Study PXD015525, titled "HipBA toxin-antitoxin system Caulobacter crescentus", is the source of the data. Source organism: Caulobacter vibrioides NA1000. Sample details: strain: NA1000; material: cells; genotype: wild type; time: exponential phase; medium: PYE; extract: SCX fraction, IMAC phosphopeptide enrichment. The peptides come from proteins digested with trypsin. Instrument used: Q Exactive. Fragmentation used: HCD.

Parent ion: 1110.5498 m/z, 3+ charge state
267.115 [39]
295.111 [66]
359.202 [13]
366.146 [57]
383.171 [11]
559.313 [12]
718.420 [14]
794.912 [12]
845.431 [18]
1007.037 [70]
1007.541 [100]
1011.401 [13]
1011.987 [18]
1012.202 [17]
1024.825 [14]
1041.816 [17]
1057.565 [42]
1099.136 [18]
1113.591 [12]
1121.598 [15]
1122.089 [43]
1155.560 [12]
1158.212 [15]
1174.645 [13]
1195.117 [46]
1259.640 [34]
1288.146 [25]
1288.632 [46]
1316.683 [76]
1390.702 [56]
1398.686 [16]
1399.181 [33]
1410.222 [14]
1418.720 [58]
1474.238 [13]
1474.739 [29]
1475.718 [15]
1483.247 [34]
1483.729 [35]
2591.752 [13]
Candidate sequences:
1) M[Oxidation]FAQGFNEFQTPILTASSPEGARDFLVPSR | 0.90
Modifications: oxidation on M1 | Elemental formula: C149H225N39O46S | Precursor error: +2.7 ppm | Cleavages seen: 14 of 29 | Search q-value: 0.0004 | From protein: Aspartate--tRNA(Asp/Asn) ligase (aspS, Q9A734) | Protein's organism: Caulobacter vibrioides | Order not shown by the fragments: M1-F2, G5-F6, P12-L14, A16-E20, G21-D24, F25-V27, P28-R30
Fragment matches: y(3) = 359.20, y(6) = 718.42, y(10)^2 = 559.31, y(15)^2 = 794.91, y(16)^2 = 845.43, y(19)^2 = 1007.04, y(20)^2 = 1057.57, y(21)^2 = 1121.60, y(22)^2 = 1195.12, y(23)^2 = 1259.64, y(24)^2 = 1316.68, y(26)^2 = 1418.72, b(2) = 295.11, b(3) = 366.15, y(26)-17^2 = 1410.22, y(27)-17^2 = 1474.24, a(2) = 267.12, y(19)^2 iso1 = 1007.54, y(27)-17^2 iso1 = 1474.74